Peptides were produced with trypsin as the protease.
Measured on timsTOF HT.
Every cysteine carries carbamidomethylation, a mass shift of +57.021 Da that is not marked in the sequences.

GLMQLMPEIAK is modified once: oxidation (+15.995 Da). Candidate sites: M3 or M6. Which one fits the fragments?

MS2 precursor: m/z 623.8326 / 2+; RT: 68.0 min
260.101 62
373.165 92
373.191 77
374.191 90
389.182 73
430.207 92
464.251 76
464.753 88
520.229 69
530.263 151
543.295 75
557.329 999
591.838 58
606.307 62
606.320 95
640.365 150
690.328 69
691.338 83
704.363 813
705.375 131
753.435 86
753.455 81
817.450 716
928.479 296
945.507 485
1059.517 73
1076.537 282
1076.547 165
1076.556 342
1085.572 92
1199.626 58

The peptide is GLMQLM(+15.99)PEIAK; the site is M6. y(6) at 704.363, y(7) at 817.450 and y(8) at 945.507: consistent with M6, not with M3.

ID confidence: high, 99%
Ion assignments: 373.191: LMQ internal | 389.182: QLM(+15.99) internal | 430.207: b(4) | 464.251: y(8)-H2O^2+ | 464.753: y(8)-H2O^2+ iso1 | 520.229: MQLM(+15.99) internal | 530.263: y(9)-NH3^2+ | 543.295: b(5) | 557.329: y(5) | 640.365: y(6)-CH4SO | 690.328: b(6) | 704.363: y(6) | 817.450: y(7) | 928.479: y(8)-NH3 | 945.507: y(8) | 1059.517: y(9)-NH3 | 1076.547: y(9)